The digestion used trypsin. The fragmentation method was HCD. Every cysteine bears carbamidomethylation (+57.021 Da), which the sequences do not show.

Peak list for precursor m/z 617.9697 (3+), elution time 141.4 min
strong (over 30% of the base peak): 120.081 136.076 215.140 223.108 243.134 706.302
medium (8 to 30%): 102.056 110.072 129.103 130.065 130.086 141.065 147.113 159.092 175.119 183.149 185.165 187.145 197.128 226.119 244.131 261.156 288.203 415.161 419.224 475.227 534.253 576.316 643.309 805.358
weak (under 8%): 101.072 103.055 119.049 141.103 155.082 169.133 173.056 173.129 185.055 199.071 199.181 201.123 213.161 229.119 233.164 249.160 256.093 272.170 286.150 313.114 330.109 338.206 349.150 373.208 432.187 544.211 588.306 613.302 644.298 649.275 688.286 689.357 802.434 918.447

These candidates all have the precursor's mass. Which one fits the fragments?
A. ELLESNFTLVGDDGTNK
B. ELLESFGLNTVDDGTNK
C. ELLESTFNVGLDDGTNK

A, peptide ELLESNFTLVGDDGTNK. The b and y ions that match come to 9 for A, 6 for B and 7 for C.

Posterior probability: 99%
Annotation: 102.056 a(1); 120.081 imm. F; 129.103 y(1)-H2O; 130.086 y(1)-NH3; 147.113 y(1); 173.056 GD internal; 185.165 LV-CO internal; 213.161 LV internal; 215.140 a(2); 243.134 b(2); 244.131 y(2)-NH3; 261.156 y(2); 338.206 b(3)-H2O; 349.150 SNF internal; 419.224 y(4); 534.253 y(5); 649.275 y(6); 688.286 y(7)-H2O; 706.302 y(7); 805.358 y(8); 918.447 y(9)